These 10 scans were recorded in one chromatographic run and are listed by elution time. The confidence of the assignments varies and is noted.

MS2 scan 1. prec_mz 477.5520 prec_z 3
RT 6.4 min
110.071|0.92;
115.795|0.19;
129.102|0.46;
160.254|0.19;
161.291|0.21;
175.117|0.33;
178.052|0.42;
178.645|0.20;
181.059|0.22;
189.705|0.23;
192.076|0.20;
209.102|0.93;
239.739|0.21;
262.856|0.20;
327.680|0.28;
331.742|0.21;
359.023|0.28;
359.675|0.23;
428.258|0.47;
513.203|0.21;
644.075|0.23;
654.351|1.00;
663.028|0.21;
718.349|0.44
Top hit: AHNM[Oxidation]DKPEM[Oxidation]VAR, 0.40
Peak identities: b2+ at 209.102, immonium H at 110.071, y6+ at 718.349, y1+ at 175.117, y6-CH4SO++ at 327.680, y6++ at 359.675

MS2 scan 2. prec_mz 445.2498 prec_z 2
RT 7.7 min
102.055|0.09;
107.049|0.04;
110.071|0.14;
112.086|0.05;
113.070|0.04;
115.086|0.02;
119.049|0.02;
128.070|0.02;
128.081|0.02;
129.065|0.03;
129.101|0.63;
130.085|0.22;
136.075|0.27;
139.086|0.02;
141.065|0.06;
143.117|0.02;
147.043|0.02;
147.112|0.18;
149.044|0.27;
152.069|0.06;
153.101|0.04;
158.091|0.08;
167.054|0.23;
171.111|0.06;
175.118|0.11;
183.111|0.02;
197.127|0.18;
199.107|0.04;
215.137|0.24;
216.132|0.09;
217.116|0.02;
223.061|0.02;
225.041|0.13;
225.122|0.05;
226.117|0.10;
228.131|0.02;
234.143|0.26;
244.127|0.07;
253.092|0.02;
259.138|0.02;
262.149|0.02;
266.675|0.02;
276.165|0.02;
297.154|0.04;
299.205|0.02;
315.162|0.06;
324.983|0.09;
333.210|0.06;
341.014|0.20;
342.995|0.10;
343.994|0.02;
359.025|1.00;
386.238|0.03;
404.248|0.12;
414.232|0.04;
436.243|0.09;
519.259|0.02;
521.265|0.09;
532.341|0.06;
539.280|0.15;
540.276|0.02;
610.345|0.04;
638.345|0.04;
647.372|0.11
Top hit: ELDKAVSK, 0.98
Elemental formula: C38H68N10O14; Intensity explained: 40%; From protein: Small ribosomal subunit protein bS20 (rpsT, Q9RDM3); Residues the ladder does not order: E1-L2
Peak identities: y1-H2O+ at 129.101, y2+ at 234.143, a2+ at 215.137, y1-NH3+ at 130.085, y1+ at 147.112, b5-H2O+ at 539.280, y4+ at 404.248, y6+ at 647.372, parent-H2O++ at 436.243, y2-H2O+ at 216.132, a1+ at 102.055, int. DKA at 315.162, y3+ at 333.210, y5+ at 532.341, b2-H2O+ at 225.122, int. DKAV at 414.232, b6-H2O+ at 638.345, y4-H2O+ at 386.238, int. KAV at 299.205, y2-NH3+ at 217.116, y5++ at 266.675

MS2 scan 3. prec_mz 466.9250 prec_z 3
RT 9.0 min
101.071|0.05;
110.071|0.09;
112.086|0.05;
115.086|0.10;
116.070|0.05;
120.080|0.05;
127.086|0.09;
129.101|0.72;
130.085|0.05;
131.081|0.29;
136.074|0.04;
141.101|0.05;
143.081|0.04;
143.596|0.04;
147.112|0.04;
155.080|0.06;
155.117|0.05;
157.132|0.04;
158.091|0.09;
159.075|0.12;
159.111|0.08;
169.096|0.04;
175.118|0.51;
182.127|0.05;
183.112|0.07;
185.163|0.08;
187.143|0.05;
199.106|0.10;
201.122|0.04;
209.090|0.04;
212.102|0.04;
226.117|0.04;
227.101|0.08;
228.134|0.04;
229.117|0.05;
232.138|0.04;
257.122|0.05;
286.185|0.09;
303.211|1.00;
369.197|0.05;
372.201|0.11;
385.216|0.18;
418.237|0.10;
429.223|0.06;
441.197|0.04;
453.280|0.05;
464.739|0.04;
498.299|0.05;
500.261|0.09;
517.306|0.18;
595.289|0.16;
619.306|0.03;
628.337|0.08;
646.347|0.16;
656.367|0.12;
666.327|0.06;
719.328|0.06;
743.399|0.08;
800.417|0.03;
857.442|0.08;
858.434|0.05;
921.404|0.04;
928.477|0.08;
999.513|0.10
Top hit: unknown

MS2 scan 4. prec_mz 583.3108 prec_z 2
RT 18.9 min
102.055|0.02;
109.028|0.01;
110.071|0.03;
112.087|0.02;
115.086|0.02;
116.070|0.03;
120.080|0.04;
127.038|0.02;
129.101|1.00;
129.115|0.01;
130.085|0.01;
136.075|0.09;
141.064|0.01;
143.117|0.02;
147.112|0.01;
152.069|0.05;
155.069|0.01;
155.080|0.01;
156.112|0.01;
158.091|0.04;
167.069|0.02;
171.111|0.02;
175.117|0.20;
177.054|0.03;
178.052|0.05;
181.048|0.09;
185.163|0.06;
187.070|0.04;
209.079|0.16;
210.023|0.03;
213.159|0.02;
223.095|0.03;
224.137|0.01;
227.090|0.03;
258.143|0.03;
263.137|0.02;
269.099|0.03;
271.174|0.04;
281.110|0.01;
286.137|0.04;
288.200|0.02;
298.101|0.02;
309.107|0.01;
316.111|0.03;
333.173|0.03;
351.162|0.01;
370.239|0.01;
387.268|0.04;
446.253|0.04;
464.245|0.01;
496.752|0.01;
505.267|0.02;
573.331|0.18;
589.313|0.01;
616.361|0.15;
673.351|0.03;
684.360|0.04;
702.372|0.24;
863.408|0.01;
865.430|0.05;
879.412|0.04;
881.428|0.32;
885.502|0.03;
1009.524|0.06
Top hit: none found

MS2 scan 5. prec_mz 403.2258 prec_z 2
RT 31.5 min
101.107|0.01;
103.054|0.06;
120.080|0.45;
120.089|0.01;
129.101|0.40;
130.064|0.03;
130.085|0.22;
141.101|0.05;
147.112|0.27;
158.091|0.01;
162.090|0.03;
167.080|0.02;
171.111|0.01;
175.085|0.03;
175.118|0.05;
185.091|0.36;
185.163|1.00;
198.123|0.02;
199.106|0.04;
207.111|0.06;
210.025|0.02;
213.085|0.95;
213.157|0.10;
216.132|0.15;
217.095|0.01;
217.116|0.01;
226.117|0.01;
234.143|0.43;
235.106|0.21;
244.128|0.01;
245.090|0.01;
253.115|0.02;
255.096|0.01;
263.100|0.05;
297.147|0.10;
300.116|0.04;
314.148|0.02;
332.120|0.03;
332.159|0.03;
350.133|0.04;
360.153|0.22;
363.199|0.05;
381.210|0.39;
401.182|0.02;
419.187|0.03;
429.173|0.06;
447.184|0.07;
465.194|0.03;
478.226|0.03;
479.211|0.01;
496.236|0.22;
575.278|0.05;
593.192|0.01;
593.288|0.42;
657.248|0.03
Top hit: LVPDFSK, 0.90
Elemental formula: C38H60N8O11; Intensity explained: 90%; From protein: Maltose-binding protein (malE, Q7AKP1); Residues the ladder does not order: L1-V2
Peak identities: a2+ at 185.163, int. PD at 213.085, immonium F at 120.080, y2+ at 234.143, y5+ at 593.288, y1-H2O+ at 129.101, y3+ at 381.210, int. PD-CO at 185.091, y1+ at 147.112, y4+ at 496.236, int. PDF at 360.153, y1-NH3+ at 130.085, int. FS at 235.106, y2-H2O+ at 216.132, y5++ at 297.147, b2+ at 213.157, int. PDFS at 447.184, int. FS-CO at 207.111, int. DF at 263.100, y5-H2O+ at 575.278, y3-H2O+ at 363.199, int. DFS at 350.133, int. DFS-H2O at 332.120, y4-H2O+ at 478.226, y4-NH3+ at 479.211, int. FS-H2O at 217.095, immonium K at 101.107, y2-NH3+ at 217.116

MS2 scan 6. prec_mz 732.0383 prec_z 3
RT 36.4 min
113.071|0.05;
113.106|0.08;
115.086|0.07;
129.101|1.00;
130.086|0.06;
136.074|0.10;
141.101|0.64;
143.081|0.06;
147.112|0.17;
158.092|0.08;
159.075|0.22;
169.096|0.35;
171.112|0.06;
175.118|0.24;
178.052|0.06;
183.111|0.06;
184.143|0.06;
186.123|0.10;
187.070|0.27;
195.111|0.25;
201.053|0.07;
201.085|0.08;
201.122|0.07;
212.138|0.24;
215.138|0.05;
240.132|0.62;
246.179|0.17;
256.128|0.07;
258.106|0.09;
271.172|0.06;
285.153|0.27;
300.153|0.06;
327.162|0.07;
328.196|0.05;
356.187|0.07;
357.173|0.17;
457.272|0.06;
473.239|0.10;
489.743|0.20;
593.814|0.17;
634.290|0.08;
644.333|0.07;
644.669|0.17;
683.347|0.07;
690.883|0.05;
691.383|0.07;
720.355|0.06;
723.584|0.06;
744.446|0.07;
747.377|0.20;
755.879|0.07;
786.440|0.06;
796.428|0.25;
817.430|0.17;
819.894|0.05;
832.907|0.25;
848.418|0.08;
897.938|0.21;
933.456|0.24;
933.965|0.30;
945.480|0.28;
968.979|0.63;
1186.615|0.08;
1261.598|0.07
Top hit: no reliable match

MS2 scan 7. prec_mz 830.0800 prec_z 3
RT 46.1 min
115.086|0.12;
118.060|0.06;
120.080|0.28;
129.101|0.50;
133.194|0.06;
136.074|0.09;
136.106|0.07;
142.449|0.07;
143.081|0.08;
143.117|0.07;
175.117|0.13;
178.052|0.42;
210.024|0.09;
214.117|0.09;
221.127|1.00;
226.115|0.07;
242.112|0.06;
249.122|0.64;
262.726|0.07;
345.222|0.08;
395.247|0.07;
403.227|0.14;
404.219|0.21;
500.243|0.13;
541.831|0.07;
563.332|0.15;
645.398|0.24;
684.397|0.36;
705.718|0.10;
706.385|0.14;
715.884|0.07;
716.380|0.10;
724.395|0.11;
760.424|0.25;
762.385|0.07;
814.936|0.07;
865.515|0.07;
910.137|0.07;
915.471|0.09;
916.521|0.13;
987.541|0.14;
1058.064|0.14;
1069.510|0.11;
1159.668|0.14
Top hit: TFVAAENKTFYNDAGVDLKGTAR, 0.90
Elemental formula: C110H170N30O36; Intensity explained: 46%; From protein: Penicillin-binding protein (SCO5039, Q9FBN9); Residues the ladder does not order: T1-F2, V3-D13, G15-V16, L18-K19, G20-A22
Peak identities: a2+ at 221.127, b2+ at 249.122, immonium F at 120.080, y7+ at 760.424, y6+ at 645.398, y4+ at 404.219, y10+ at 987.541, y1+ at 175.117, y9+ at 916.521, int. AA-CO at 115.086, immonium Y at 136.074, int. AA at 143.081

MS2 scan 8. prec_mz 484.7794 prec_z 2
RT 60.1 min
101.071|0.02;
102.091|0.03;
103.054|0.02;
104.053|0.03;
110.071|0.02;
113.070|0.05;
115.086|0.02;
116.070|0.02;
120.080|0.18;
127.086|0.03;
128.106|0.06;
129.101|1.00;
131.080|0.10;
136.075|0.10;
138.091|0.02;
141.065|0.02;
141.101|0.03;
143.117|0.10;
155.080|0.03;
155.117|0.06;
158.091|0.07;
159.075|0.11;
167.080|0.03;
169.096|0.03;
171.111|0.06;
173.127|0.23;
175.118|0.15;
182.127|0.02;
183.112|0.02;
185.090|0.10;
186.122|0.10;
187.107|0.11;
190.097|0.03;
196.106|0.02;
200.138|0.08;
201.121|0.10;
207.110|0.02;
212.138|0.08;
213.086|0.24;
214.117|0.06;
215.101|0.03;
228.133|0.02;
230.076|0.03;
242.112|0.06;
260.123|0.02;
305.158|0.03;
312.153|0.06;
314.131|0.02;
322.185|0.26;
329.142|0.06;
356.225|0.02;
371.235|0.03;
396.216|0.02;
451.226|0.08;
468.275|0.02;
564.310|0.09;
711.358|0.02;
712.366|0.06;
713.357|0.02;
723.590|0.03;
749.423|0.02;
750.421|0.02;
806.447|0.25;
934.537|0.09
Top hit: not identified

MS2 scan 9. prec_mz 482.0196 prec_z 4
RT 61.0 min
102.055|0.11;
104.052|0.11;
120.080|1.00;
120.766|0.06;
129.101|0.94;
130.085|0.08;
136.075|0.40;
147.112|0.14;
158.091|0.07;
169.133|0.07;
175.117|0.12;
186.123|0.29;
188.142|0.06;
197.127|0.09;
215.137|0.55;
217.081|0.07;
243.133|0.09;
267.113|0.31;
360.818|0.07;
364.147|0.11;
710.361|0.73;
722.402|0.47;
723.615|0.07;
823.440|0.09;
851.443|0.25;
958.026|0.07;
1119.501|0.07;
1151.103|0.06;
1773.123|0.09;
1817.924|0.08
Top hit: no peptide assigned

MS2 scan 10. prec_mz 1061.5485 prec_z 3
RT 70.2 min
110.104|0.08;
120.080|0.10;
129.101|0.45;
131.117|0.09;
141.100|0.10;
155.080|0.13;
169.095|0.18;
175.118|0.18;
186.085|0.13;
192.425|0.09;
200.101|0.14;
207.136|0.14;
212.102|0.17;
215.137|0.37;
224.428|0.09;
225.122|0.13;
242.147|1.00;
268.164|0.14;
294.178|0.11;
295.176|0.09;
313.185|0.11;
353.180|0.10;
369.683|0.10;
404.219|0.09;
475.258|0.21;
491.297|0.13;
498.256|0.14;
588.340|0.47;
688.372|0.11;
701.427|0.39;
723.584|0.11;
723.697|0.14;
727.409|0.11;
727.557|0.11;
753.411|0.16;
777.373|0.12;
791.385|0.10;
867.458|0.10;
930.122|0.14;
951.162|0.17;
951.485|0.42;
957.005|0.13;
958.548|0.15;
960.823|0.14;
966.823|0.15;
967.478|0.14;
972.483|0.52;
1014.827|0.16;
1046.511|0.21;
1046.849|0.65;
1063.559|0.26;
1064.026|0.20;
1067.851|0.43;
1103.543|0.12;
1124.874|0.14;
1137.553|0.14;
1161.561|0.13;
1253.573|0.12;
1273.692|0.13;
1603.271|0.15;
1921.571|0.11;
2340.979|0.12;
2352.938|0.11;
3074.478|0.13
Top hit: unidentified

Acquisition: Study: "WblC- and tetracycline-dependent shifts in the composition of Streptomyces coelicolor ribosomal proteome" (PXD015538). The sample analysed here came from Streptomyces coelicolor A3(2). YEME cultures treated with 0.25 µg/ml tetracycline for 2 h; 70S ribosomes purified by sucrose gradient, urea denatured, reduced, alkylated, trypsin digested, C18 cleaned; nanoLC C18 100 min gradient, Q Exactive HCD, label-free quantification in MaxQuant. Conditions of this sample: strain: A3(2); material: 70S ribosome fraction; genotype: wild type; treatment: untreated. Digestion was done with trypsin. Instrument: Q Exactive, HCD.